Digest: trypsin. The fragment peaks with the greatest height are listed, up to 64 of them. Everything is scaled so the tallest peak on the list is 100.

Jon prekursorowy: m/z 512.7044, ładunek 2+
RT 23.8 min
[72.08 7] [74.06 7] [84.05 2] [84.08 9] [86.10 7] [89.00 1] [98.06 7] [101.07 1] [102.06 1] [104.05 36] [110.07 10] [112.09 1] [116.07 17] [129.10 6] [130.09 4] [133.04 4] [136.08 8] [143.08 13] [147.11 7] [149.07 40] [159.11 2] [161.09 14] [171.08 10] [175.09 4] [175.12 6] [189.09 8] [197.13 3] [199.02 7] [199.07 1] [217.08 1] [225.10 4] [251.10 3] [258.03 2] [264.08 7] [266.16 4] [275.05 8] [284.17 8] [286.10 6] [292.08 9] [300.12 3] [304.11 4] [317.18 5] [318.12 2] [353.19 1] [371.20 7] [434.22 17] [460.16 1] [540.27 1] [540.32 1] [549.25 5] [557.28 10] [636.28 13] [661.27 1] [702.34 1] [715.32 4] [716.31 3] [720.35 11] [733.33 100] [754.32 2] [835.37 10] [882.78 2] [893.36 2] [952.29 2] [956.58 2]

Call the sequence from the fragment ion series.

The precursor at m/z 512.7044, charge 2+, has a neutral mass of 1023.394 Da.

y series, C-terminal residue first, counted from water plus a proton (19.018):
y1 175.12: +156.10 = R
y3 434.22: +259.10 = possibly C(+57.02) + V, or M + Q
y4 549.25: +115.03 = D
y5 636.28: +87.03 = S
y6 733.33: +97.05 = P
y7 893.36: +160.03 = C(+57.02)
MH+ exceeds the last y ion by 131.04, corresponding to M

Partial sequence: MC[Carbamidomethyl]PSD<gap 259.10>R.

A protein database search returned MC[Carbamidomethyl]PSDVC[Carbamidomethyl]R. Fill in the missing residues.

259.10 = VC[Carbamidomethyl] (calculated 259.099)
Whole peptide: calculated 1023.394 Da, measured 1023.394.

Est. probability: 99%
Peaks accounted for:
- imm. V, 72.08
- imm. M, 104.05
- imm. R-NH3, 112.09
- imm. C(cam), 133.04
- y1, 175.12
- a2, 264.08
- b2, 292.08
- internal-PSD, 300.12
- y2-NH3, 318.12
- y3, 434.22
- y4, 549.25
- y5, 636.28
- y6-H2O, 715.32
- y6-NH3, 716.31
- y6, 733.33
- y7, 893.36